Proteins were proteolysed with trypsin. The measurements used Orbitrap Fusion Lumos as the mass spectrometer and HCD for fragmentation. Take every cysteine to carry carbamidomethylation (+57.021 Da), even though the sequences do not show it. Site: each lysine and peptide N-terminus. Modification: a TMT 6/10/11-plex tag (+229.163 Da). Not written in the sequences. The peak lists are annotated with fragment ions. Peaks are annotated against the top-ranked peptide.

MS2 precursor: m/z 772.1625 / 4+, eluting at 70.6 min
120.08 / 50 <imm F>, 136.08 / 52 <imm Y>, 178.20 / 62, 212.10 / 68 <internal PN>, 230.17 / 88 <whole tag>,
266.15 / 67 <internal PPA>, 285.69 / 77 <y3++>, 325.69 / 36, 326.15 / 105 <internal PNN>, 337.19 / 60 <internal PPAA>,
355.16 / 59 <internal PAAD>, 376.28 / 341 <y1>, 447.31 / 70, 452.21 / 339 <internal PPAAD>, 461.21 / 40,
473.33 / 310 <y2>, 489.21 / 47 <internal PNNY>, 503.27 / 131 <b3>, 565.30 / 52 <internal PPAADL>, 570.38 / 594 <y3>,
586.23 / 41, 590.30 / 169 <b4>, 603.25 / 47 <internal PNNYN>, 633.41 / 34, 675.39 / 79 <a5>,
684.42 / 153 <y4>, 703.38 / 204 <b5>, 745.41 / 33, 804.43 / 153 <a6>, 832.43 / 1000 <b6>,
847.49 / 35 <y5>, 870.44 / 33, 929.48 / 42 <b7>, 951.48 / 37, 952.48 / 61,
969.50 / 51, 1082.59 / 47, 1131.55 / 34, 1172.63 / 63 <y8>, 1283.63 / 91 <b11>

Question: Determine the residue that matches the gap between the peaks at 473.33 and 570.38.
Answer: The gap is 97.05, which matches proline (P), residue mass 97.05.

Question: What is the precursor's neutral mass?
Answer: 3084.621 Da, the result of (m/z minus 1.00728) times 4.

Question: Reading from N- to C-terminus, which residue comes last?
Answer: Lysine, symbol K.

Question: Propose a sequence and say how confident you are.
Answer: ASDSLEPPAADLFTGVLPNNYNPPK
Match confidence: 0.99
Close rivals: none

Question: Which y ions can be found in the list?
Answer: y1, y2, y3, y4, y5 and y8.

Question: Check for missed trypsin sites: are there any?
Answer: No site was missed.